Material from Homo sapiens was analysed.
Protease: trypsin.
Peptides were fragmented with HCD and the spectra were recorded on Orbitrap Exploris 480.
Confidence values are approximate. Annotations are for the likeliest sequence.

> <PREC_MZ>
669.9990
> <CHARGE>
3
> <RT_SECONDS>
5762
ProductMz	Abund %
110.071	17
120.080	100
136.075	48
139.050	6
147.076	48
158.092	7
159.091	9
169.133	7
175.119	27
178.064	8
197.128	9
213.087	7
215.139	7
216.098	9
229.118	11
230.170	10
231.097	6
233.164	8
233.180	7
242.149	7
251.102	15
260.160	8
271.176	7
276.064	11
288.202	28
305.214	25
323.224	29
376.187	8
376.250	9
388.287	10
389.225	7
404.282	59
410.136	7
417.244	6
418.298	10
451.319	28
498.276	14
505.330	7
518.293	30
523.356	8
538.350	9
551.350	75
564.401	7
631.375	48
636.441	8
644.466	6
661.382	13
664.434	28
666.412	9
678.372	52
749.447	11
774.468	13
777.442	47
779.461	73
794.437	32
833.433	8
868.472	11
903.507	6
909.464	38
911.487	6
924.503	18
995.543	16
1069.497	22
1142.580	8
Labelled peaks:
120.080  imm F
551.350  b2
779.461  b4
404.282  b1
631.375  y5
136.075  imm Y
909.464  y7
794.437  y6
518.293  y4
288.202  y2
664.434  b3
175.119  y1
305.214  whole tag
1069.497  y8
276.064  internal DC[+57.0215]
229.118  internal LD
197.128  internal IT-H2O
376.187  internal FLD
523.356  a2
636.441  a3
158.092  y1-NH3
271.176  y2-NH3
215.139  internal IT
213.087  internal TE-H2O
417.244  y3
231.097  internal TE
Proposed sequence: [+304.2071]-VFLDC[+57.0215]C[+57.0215]N[+0.9840]YITELR
Confidence: 0.99
Lower-ranked matches: none close
Chemical formula: C82[13C]7H139N19[15N]2O27S2
Calculated monoisotopic mass: 2006.9766 Da
Cleavages seen: 12 of 12
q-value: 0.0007
Protein: Complement C3 (C3, P01024)
Protein positions: 723-735
Species: Homo sapiens
Neutral mass: 2006.975 Da